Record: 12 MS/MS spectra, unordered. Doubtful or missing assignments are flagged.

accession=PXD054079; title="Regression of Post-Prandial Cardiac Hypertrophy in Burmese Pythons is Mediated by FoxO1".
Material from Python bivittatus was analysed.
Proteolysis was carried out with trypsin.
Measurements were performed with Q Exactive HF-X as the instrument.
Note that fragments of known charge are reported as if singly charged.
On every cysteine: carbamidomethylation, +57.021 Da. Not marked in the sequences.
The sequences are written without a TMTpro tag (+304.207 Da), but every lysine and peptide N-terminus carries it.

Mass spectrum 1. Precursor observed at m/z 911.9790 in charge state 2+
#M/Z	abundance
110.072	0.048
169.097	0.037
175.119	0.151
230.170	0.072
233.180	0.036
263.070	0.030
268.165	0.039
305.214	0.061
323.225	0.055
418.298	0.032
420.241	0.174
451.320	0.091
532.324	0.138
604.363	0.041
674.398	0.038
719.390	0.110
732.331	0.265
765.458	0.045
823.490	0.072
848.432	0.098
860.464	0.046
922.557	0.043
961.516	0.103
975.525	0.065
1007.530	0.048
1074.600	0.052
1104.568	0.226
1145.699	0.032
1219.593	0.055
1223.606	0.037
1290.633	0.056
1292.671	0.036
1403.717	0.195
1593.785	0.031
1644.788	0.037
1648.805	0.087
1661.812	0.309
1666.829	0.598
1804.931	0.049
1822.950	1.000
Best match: DLADELLW(+31.99)VQER
Assignment confidence: 90%
Could also be: none
Fragment matches: 175.119 is y1 | 305.214 is whole tag | 420.241 is b1 | 604.363 is b3 | 719.390 is b4 | 732.331 is y5-NH3 | 848.432 is b5 | 961.516 is b6 | 975.525 is y7 | 1074.600 is b7 | 1104.568 is y8 | 1219.593 is y9 | 1290.633 is y10 | 1292.671 is b8 | 1403.717 is y11 | 1822.950 is precursor

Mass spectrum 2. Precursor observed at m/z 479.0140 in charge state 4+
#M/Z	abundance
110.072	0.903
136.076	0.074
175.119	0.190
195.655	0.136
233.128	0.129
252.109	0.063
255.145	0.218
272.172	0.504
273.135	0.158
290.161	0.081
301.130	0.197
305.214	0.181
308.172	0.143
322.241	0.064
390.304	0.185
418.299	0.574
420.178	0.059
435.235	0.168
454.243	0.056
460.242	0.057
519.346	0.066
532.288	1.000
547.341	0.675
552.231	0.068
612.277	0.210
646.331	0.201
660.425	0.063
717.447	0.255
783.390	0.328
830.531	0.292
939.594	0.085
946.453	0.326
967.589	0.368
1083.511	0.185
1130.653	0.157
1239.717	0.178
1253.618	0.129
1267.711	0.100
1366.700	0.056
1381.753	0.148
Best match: IELGLHYHNPYPR
Assignment confidence: 99%
Could also be: none
Fragment matches: 110.072 is immonium H | 136.076 is immonium Y | 175.119 is y1 | 252.109 is int HN | 255.145 is y2-NH3 | 272.172 is y2 | 273.135 is int HY-CO | 301.130 is int HY | 305.214 is whole tag | 308.172 is int GLH | 390.304 is a1 | 418.299 is b1 | 435.235 is y3 | 519.346 is a2 | 532.288 is y4 | 547.341 is b2 | 552.231 is int HYHN | 646.331 is y5 | 660.425 is b3 | 717.447 is b4 | 783.390 is y6 | 830.531 is b5 | 939.594 is a6 | 946.453 is y7 | 967.589 is b6 | 1083.511 is y8 | 1130.653 is b7 | 1239.717 is a8 | 1253.618 is y10 | 1267.711 is b8 | 1366.700 is y11 | 1381.753 is b9

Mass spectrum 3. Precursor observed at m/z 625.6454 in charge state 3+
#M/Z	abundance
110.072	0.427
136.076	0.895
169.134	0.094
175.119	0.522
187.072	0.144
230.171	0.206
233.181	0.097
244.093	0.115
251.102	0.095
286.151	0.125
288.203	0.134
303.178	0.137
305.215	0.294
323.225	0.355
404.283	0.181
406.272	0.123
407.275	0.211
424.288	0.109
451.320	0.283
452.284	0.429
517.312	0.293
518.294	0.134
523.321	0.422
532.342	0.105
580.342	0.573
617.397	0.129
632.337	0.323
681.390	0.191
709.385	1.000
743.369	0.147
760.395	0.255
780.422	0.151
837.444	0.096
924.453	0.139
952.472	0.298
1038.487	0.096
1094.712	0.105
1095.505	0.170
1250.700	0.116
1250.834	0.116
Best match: FAGEAGN(+0.98)YQDTIQR
Assignment confidence: 98%
Could also be: none
Fragment matches: 136.076 is immonium Y | 175.119 is y1 | 187.072 is int GE | 244.093 is int QD | 286.151 is y2-NH3 | 303.178 is y2 | 305.215 is whole tag | 424.288 is a1 | 452.284 is b1 | 517.312 is y4 | 523.321 is b2 | 580.342 is b3 | 632.337 is y5 | 681.390 is a4 | 709.385 is b4 | 743.369 is y6-NH3 | 760.395 is y6 | 780.422 is b5 | 837.444 is b6 | 952.472 is b7 | 1038.487 is y8 | 1095.505 is y9

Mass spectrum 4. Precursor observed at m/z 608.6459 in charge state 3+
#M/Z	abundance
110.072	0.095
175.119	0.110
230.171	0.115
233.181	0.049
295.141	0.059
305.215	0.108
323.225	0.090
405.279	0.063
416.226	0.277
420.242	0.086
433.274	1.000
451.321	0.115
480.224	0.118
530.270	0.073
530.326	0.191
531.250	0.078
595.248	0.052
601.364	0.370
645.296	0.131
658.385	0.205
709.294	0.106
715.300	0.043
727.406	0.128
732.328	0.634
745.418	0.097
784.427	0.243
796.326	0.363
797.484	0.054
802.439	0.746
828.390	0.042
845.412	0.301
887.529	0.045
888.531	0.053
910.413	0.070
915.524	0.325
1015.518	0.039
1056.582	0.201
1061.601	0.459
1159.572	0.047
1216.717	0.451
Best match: QPAGSGLISNN(+0.98)SAM(+15.99)R
Assignment confidence: 90%
Could also be: QPAGSGLISN(+0.98)NSAM(+15.99)R (5%)
Fragment matches (best match): 175.119 is y1 | 305.215 is whole tag | 405.279 is a1 | 416.226 is y4-CH4SO | 433.274 is b1 | 480.224 is y4 | 530.326 is b2 | 531.250 is y5-CH4SO | 595.248 is y5 | 601.364 is b3 | 645.296 is y6-CH4SO | 658.385 is b4 | 709.294 is y6 | 727.406 is b5-H2O | 732.328 is y7-CH4SO | 745.418 is b5 | 784.427 is b6-H2O | 796.326 is y7 | 802.439 is b6 | 845.412 is y8-CH4SO | 887.529 is a7 | 915.524 is b7 | 1015.518 is y10-CH4SO | 1159.572 is y12-CH4SO

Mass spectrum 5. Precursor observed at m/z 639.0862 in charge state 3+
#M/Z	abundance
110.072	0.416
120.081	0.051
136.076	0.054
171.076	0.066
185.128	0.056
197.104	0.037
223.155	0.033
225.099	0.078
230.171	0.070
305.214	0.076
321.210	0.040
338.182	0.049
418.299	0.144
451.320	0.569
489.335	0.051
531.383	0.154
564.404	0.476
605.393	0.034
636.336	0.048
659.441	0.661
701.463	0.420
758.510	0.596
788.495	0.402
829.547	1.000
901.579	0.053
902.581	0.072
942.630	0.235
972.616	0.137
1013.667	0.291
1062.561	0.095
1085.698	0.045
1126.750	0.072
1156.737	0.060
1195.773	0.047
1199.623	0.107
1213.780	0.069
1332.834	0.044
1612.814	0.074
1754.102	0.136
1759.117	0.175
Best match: LIQVAIALSHLK as its M+1 isotope
Assignment confidence: 99%
Could also be: none
Fragment matches: 110.072 is immonium H | 185.128 is int AI | 197.104 is int SH-CO | 225.099 is int SH | 305.214 is whole tag | 338.182 is int LSH | 418.299 is b1 | 451.320 is y1 | 531.383 is b2 | 564.404 is y2 | 659.441 is b3 | 701.463 is y3 | 758.510 is b4 | 788.495 is y4 | 829.547 is b5 | 901.579 is y5 | 902.581 is y5 iso1 | 942.630 is b6 | 972.616 is y6 | 1013.667 is b7 | 1085.698 is y7 | 1126.750 is b8 | 1156.737 is y8 | 1195.773 is b9-H2O | 1213.780 is b9 | 1332.834 is b10-H2O

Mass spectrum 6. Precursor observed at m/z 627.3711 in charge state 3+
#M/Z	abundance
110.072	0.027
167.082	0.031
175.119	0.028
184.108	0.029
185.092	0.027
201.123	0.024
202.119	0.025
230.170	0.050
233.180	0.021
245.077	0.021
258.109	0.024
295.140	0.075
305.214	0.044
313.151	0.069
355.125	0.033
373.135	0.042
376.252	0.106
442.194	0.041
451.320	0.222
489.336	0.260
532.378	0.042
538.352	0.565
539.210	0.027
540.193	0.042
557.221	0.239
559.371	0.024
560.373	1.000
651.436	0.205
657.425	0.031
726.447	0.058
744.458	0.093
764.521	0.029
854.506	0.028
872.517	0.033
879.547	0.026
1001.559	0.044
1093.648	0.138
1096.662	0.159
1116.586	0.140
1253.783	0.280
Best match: ALAPSQEDLLSK
Assignment confidence: 99%
Could also be: none
Fragment matches: 167.082 is int PS-H2O | 185.092 is int PS | 201.123 is int LS | 245.077 is int ED | 258.109 is int QE | 295.140 is int PSQ-H2O | 305.214 is whole tag | 313.151 is int PSQ | 355.125 is int QED-H2O | 373.135 is int QED | 376.252 is b1 | 442.194 is int PSQE | 451.320 is y1 | 489.336 is b2 | 532.378 is a3 | 538.352 is y2 | 557.221 is int PSQED | 560.373 is b3 | 651.436 is y3 | 657.425 is b4 | 726.447 is b5-H2O | 744.458 is b5 | 764.521 is y4 | 854.506 is b6-H2O | 872.517 is b6 | 879.547 is y5 | 1001.559 is b7 | 1116.586 is b8

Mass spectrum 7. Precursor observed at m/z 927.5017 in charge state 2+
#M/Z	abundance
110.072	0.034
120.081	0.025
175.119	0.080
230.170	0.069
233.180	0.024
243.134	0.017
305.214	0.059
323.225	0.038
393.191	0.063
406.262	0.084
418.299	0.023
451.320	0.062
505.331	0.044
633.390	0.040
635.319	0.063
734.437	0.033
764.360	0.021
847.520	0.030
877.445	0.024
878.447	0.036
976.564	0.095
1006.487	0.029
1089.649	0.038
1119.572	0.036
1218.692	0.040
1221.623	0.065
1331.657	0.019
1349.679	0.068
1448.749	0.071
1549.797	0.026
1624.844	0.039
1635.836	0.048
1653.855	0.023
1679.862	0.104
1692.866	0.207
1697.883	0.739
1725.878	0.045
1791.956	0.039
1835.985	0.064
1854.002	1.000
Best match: TVQTLEIELESMR as its M+1 isotope
Assignment confidence: 99%
Could also be: none
Fragment matches: 175.119 is y1 | 305.214 is whole tag | 393.191 is y3 | 406.262 is b1 | 505.331 is b2 | 633.390 is b3 | 635.319 is y5 | 734.437 is b4 | 764.360 is y6 | 847.520 is b5 | 877.445 is y7 | 878.447 is y7 iso1 | 976.564 is b6 | 1006.487 is y8 | 1089.649 is b7 | 1119.572 is y9 | 1218.692 is b8 | 1331.657 is y11-NH3

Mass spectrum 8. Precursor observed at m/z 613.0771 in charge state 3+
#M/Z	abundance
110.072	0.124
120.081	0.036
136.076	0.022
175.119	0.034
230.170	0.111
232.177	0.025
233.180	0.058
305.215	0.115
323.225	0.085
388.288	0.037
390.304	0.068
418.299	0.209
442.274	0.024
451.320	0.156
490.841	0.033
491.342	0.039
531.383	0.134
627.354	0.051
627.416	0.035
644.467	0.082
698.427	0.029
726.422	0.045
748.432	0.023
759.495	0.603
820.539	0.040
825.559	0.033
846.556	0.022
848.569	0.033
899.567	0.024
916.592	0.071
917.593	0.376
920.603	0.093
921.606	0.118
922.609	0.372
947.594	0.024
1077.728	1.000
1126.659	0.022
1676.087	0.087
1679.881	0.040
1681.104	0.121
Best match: LLLDPPKK as its M+1 isotope
Assignment confidence: 99%
Could also be: none
Fragment matches: 305.215 is whole tag | 390.304 is a1 | 418.299 is b1 | 451.320 is y1 | 490.841 is y3 2+ | 491.342 is y3 2+ iso1 | 531.383 is b2 | 627.416 is int PPK | 644.467 is b3 | 759.495 is b4 | 1077.728 is y4

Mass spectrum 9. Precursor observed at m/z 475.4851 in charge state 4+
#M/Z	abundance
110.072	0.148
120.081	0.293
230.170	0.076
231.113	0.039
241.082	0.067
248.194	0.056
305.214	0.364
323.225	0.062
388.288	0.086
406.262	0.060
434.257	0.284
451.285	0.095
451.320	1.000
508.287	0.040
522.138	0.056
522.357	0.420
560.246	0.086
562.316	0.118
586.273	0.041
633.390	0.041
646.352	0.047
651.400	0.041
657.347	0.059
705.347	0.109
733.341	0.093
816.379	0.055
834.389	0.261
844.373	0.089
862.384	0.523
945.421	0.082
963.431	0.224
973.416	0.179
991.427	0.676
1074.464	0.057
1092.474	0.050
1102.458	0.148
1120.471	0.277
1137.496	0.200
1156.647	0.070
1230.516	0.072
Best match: EQFEEEQEAK with an aluminium ion in place of three protons (+23.958 Da) (unlocalised)
Assignment confidence: 90%
Could also be: none
Fragment matches: 120.081 is immonium F | 305.214 is whole tag | 406.262 is a1 | 434.257 is b1 | 451.320 is y1 | 522.357 is y2 | 562.316 is b2 | 633.390 is y3-H2O | 651.400 is y3 | 733.341 is y9 2+ | 834.389 is a4 | 844.373 is b4-H2O | 862.384 is b4 | 963.431 is a5 | 973.416 is b5-H2O | 991.427 is b5 | 1092.474 is a6 | 1102.458 is b6-H2O | 1120.471 is b6 | 1230.516 is b7-H2O

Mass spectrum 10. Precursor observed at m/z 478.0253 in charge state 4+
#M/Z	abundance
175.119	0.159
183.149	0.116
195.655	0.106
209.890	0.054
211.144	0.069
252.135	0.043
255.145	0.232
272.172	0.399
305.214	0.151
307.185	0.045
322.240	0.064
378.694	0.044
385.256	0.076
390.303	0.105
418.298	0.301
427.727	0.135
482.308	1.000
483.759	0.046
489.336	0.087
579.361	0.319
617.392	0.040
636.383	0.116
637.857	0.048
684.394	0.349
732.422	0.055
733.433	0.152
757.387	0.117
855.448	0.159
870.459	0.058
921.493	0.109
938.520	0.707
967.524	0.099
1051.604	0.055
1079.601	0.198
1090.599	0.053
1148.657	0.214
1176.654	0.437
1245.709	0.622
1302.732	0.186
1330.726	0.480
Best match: no reliable match

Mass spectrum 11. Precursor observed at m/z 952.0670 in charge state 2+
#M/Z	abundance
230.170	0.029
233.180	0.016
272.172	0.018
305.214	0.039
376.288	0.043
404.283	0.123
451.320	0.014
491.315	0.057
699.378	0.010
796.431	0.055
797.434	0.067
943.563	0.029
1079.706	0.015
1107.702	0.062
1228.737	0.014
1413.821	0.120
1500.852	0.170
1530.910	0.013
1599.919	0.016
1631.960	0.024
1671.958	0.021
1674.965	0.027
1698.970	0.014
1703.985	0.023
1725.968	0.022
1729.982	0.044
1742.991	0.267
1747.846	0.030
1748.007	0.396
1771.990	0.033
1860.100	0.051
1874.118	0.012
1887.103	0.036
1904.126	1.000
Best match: VSPSKPPSAATPR
Assignment confidence: 99%
Could also be: none
Fragment matches: 272.172 is y2 | 305.214 is whole tag | 376.288 is a1 | 404.283 is b1 | 491.315 is b2 | 699.378 is y7 | 796.431 is y8 | 1079.706 is a5 | 1107.702 is b5 | 1228.737 is y9 | 1530.910 is b10 | 1631.960 is b11

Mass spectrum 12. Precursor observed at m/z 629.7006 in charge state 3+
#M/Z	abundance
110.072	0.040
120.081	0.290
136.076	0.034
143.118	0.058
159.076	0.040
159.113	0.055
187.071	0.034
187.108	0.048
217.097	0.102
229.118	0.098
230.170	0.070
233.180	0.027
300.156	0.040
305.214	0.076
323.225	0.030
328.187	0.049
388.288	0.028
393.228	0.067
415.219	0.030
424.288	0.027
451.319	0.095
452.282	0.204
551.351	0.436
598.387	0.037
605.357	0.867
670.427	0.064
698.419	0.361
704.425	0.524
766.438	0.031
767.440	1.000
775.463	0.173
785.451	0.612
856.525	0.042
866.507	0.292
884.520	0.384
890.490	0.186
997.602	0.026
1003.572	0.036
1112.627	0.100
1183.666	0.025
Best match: FVFSVLDAVN(-17.03)GK
Assignment confidence: 75%
Could also be: none
Fragment matches: 120.081 is immonium F | 159.076 is int DA-CO | 159.113 is int SV-CO | 187.071 is int DA | 187.108 is int SV | 229.118 is int LD | 300.156 is int LDA | 305.214 is whole tag | 328.187 is int VLD | 415.219 is int SVLD | 424.288 is a1 | 451.319 is y1 | 452.282 is b1 | 551.351 is b2 | 605.357 is y3 | 670.427 is a3 | 698.419 is b3 | 704.425 is y4 | 767.440 is b4-H2O | 775.463 is y5 | 785.451 is b4 | 856.525 is a5 | 866.507 is b5-H2O | 884.520 is b5 | 890.490 is y6 | 997.602 is b6 | 1003.572 is y7 | 1112.627 is b7 | 1183.666 is b8